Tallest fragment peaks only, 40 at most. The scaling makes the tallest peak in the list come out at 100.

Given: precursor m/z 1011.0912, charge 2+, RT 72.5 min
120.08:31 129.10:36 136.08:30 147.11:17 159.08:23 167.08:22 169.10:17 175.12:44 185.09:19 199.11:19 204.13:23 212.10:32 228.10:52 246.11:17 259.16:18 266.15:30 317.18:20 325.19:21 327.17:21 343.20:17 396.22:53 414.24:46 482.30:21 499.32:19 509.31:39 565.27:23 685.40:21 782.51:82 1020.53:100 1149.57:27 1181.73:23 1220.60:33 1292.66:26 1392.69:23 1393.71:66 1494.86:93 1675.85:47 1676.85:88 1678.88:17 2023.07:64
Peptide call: ALGTALPTDGIGTAPGLVVIGK (prob. 90%)
Formula: C91H157N23O28
Mass error: +5.4 ppm
Intensity explained: 33%
Cleavages seen: 7 of 21
From protein: IPTL-CTERM protein sorting domain-containing protein (MELA_00855, A0A564ZIL9)
Residues: 184-205
Species: Candidatus Methylomirabilis
Measured neutral mass: 2020.168 Da
Specificity: one end was not made by the enzyme
Order not shown by the fragments: A1-T4, P7-D9, G10-A14, P15-I20
Ions assigned: 129.10 -> y1-H2O, 147.11 -> y1, 204.13 -> y2, 325.19 -> b4-H2O, 327.17 -> int GTAP, 343.20 -> b4, 396.22 -> b5-H2O, 414.24 -> b5, 509.31 -> b6-H2O, 782.51 -> y8, 1181.73 -> y13, 1494.86 -> y16

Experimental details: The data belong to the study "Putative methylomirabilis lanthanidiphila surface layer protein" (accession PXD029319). The origin of the sample is Candidatus Methylomirabilis lanthanidiphila. Conditions of this sample: material: enriched S-layer patches from bioreactor enrichment culture; medium: nitrite mineral medium with methane; extract: S-layer enrichment (SDS boiling, ultracentrifugation). Proteolysis: trypsin. MS instrument: Q Exactive.